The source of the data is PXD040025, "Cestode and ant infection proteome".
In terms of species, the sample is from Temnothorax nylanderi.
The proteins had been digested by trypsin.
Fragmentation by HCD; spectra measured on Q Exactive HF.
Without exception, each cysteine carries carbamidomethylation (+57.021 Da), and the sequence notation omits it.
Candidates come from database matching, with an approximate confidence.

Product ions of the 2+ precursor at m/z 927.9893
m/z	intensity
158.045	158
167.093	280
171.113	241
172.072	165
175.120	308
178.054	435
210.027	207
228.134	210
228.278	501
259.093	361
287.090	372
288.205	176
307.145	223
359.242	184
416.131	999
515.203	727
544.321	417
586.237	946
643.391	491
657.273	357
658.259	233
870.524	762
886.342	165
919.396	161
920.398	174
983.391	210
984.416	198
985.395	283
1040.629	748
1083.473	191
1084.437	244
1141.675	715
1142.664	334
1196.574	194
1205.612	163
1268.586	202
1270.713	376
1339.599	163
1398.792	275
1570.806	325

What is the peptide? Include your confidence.
AVNGDQETGINIVANALR
Match confidence: secure, 99%

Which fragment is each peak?
y1 = 175.120 | y2 = 288.205 | y3 = 359.242 | y5 = 544.321 | y6 = 643.391 | y8 = 870.524 | y10 = 1040.629 | y11 = 1141.675 | y12 = 1270.713 | y13 = 1398.792 | b2 = 171.113

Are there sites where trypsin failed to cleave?
No.

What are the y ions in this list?
y1, y2, y3, y5, y6, y8, y10, y11, y12 and y13.

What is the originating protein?
Heat shock protein 60A-like (LOC112458118, A0A6J1Q6M1, Temnothorax curvispinosus), residues 451 to 468 (not unique: other genes encoding it, 1).

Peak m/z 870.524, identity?
For m/z 870.524, the assignment is y8: the last 8 residues (NIVANALR), charge 1+.